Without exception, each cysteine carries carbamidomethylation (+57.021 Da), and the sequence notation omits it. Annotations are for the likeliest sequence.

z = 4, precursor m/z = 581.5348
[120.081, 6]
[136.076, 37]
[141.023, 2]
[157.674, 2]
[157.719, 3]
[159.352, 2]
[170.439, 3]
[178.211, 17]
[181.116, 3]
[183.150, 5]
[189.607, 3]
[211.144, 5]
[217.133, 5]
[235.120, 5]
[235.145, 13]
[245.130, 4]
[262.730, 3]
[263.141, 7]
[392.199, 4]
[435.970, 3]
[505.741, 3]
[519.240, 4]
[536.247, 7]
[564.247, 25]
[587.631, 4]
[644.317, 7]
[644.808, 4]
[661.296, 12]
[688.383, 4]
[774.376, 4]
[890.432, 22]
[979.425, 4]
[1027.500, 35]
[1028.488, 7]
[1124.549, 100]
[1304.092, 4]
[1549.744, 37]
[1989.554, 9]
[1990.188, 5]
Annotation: y5 = 688.383, y7 +SD = 890.432, y8 +H = 1027.500, y9 +P = 1124.549, y10²⁺ +Y = 644.317, y12 +YV = 1549.744, b5 = 564.247, b6 +P = 661.296, b7 +L = 774.376, y8-NH3²⁺ = 505.741, a5 = 536.247, internal PL-CO = 183.150, internal PL = 211.144, internal PF-CO = 217.133, internal PH = 235.120, internal YV-CO = 235.145, internal PF = 245.130, internal YV = 263.141, internal PFF = 392.199, Imm-F = 120.081, Imm-Y = 136.076
Best match: N[Deamidated]GPFFPLYVYPHSDYQHLK
Reliability: 85%
Not ruled out: something unlisted (prob. 15%)
Modifications: deamidation on N1
Molecular formula: C113H151N25O29
Calculated monoisotopic mass: 2322.1110 Da
Intensity explained: 81%
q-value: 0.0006
Neutral mass: 2322.110 Da

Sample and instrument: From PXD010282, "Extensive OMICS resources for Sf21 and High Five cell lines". Organisms in this study: Spodoptera frugiperda and Trichoplusia ni. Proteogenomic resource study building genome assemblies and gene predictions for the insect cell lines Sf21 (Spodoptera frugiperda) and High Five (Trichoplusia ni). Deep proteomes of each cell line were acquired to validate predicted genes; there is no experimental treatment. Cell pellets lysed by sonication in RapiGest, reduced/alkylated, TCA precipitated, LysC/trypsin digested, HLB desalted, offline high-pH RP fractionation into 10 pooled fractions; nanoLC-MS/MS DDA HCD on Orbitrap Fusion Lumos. Conditions of this sample: strain: High Five; material: cells; extract: tryptic peptides, high pH reversed-phase prefractionated; method: MaxQuant Andromeda peak list, HCD FTMS. The peptides come from proteins digested with trypsin. These are deconvoluted peaks, so an ion of higher charge, the precursor included, can appear at its 1+ m/z.